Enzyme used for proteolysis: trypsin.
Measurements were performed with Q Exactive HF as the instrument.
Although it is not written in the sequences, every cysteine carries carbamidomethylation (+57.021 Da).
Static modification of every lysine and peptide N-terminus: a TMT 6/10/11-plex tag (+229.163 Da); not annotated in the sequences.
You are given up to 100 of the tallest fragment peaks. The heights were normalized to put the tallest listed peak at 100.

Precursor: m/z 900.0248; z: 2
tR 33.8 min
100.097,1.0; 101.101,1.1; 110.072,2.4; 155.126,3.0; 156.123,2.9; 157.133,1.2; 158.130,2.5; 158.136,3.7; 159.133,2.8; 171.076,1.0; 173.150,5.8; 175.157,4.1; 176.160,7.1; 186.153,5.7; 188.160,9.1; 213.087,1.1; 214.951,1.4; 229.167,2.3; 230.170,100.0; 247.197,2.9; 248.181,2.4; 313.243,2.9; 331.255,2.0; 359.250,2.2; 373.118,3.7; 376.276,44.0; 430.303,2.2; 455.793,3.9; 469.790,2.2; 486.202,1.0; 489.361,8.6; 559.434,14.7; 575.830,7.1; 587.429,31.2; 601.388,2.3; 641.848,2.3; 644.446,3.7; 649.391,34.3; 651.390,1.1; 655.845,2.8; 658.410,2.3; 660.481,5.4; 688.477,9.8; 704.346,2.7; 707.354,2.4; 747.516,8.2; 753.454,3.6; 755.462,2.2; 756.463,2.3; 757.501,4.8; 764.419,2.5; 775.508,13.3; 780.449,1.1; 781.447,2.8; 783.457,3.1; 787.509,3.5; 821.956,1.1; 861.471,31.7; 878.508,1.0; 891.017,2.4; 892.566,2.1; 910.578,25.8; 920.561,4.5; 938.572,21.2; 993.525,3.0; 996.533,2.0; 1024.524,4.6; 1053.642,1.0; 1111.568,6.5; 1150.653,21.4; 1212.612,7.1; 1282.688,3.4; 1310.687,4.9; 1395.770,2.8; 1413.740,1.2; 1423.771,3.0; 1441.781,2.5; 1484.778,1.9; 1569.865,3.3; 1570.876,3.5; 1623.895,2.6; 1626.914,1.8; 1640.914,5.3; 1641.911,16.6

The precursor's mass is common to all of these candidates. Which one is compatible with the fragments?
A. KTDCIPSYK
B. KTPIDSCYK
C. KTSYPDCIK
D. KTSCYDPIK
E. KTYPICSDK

KTSYPDCIK, candidate C. Ion matches (b and y): 7 for A, 6 for B, 17 for C, 11 for D and 6 for E.

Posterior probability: 0.99
Annotation:
internal PD	213.087
whole tag	230.170
y1-NH3	359.250
internal PDC	373.118
y1	376.276
b4^2	469.790
internal PDCI	486.202
y2	489.361
a1	559.434
b6^2	575.830
b1	587.429
y3	649.391
b7^2	655.845
a2	660.481
b2	688.477
a3	747.516
b3-H2O	757.501
y4	764.419
b3	775.508
y5	861.471
p-H2O^2	891.017
a4	910.578
b4-H2O	920.561
b4	938.572
y7	1111.568
b6	1150.653
y8	1212.612
a7	1282.688
b7	1310.687
a8	1395.770
b8	1423.771